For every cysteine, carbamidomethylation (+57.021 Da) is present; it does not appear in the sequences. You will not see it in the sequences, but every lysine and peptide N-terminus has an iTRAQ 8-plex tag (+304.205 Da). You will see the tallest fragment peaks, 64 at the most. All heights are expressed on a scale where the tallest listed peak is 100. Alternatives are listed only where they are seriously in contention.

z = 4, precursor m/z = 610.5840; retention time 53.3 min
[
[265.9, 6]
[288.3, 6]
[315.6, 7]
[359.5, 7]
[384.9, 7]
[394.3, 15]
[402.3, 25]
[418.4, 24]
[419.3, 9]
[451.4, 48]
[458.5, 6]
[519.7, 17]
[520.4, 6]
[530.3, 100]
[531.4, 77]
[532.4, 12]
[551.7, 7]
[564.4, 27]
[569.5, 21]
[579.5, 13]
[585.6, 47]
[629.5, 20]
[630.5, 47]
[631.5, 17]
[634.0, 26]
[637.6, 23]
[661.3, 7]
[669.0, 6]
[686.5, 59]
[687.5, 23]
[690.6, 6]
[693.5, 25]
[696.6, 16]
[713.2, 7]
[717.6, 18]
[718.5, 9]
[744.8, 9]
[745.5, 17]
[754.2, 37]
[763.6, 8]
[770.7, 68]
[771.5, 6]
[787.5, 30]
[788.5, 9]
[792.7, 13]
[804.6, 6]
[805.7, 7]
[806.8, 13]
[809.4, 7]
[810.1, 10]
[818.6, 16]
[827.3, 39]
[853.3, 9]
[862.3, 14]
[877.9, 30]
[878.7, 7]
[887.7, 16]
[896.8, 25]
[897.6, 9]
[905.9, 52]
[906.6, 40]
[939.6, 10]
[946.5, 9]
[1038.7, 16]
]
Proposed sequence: LLVSSEDYGRDLTGVQNLR (confidence 99%)
Precursor error: -0.1 ppm | Observed mass: 2438.307 Da
Explained peaks: 288.3 (y2), 402.3 (y3), 530.3 (y4), 265.9 (y4^2), 629.5 (y5), 686.5 (y6), 787.5 (y7), 394.3 (y7^2), 696.6 (y12^2), 754.2 (y13^2), 862.3 (y15^2), 418.4 (b1), 630.5 (b3), 717.6 (b4), 804.6 (b5), 713.2 (b10^2), 770.7 (b11^2), 827.3 (b12^2), 877.9 (b13^2), 905.9 (y16^2 or b14^2), 419.3 (b1+i), 631.5 (b3+i), 687.5 (y6+i), 718.5 (b4+i), 788.5 (y7+i)

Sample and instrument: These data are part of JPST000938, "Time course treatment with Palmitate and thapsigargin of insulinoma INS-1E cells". This one is from Rattus rattus. The protein sample was treated with trypsin for digestion. MS/MS on LTQ Orbitrap Velos, fragmentation by CID. Fragments were measured at unit resolution, so match them within 0.5 m/z.